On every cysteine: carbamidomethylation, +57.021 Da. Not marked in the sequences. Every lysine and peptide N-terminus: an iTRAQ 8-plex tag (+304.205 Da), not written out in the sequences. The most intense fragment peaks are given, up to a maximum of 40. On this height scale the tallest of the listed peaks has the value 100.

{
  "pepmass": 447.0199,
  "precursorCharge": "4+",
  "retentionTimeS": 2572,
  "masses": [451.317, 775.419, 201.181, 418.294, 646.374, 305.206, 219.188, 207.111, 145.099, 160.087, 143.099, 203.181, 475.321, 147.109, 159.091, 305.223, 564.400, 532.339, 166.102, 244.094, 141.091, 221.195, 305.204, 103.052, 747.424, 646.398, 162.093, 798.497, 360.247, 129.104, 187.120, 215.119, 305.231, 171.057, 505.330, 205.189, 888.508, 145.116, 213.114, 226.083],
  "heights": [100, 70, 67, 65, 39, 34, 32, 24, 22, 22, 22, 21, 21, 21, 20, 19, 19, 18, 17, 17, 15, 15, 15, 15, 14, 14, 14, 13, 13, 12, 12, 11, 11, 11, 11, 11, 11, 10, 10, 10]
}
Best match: LGGNEIVSFLK (0.99)
Calculated mass: 1784.0657 Da | Mass error: -8.5 ppm | Share of listed intensity explained: 40% | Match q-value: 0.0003 | From protein: Dolichol-phosphate mannosyltransferase subunit 1 (Dpm1, O70152) | Residues: 241-251 | Species: Mus musculus | Order taken from the database: S8-F9
Identified fragments: 418.294 b1 | 451.317 y1 | 475.321 b2 | 532.339 b3 | 564.400 y2 | 646.374 b4 | 747.424 a5 | 775.419 b5 | 798.497 y4 | 888.508 b6

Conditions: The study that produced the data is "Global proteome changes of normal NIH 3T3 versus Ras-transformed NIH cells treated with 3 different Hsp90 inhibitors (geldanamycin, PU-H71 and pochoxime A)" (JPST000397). The sample material stems from Mus musculus. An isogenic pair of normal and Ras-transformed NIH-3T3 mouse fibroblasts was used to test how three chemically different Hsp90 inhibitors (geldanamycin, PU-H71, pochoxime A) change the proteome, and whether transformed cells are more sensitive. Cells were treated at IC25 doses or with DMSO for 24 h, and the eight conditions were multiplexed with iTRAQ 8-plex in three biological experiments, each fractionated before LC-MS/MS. Conditions of this sample: material: cultured fibroblast cells; time: 24 h treatment; medium: DMEM with 10% fetal bovine serum; mixed in run: normal NIH-3T3 and Ras-transformed NIH-3T3 cells treated with vehicle (DMSO), geldanamycin, PU-H71 or pochoxime A. Peptides were produced with trypsin as the protease. Acquisition was done on TripleTOF 5600.